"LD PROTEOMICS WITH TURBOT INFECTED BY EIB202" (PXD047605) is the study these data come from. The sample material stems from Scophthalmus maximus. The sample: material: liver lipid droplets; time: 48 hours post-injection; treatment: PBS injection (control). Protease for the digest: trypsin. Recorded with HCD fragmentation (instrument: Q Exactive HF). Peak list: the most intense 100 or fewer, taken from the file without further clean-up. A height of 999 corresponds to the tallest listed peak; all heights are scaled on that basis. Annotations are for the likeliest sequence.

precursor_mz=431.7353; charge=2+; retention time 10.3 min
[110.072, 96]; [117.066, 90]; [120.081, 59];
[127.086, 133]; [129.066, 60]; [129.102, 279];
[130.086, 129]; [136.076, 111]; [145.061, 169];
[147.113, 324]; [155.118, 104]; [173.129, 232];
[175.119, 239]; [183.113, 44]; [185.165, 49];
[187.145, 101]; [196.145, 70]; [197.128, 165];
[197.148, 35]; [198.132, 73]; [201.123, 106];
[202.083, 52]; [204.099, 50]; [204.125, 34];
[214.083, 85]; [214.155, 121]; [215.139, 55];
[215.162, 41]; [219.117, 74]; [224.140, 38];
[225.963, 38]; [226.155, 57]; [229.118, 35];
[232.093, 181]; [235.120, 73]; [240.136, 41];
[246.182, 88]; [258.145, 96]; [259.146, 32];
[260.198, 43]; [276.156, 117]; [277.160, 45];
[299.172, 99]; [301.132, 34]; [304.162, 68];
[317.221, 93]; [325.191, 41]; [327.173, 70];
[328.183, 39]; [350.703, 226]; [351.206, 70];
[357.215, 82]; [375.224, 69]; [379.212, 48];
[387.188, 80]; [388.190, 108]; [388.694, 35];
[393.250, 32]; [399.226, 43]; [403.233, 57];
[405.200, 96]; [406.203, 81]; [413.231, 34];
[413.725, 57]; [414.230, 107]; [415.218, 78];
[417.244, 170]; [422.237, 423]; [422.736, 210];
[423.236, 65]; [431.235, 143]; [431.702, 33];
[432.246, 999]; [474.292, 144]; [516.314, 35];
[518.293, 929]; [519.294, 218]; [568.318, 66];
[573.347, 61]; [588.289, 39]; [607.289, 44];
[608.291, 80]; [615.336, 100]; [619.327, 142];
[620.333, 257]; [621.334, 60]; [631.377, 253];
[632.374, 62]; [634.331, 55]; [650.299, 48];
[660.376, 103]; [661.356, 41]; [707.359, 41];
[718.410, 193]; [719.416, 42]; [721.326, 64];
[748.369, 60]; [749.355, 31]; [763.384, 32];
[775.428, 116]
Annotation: 518.29 [y4] | 631.38 [y5] | 175.12 [y1] | 350.70 [y6-H2O++] | 519.29 [y4 iso1] | 718.41 [y6] | 232.09 [b3] | 417.24 [y3] | 145.06 [b2] | 775.43 [y7] | 258.15 [int GSI] | 117.07 [a2] | 214.08 [b3-H2O] | 351.21 [y6-H2O++ iso1] | 304.16 [y2] | 204.10 [a3] | 379.21 [y7-H2O++] | 719.42 [y6 iso1] | 240.14 [int GSI-H2O] | 259.15 [int GSI iso1]
Best candidate: SGSITIER, probability 98%
Formula: C35H63N11O14; Calculated mass: 861.4556 Da; Order not fixed by the main ion series: none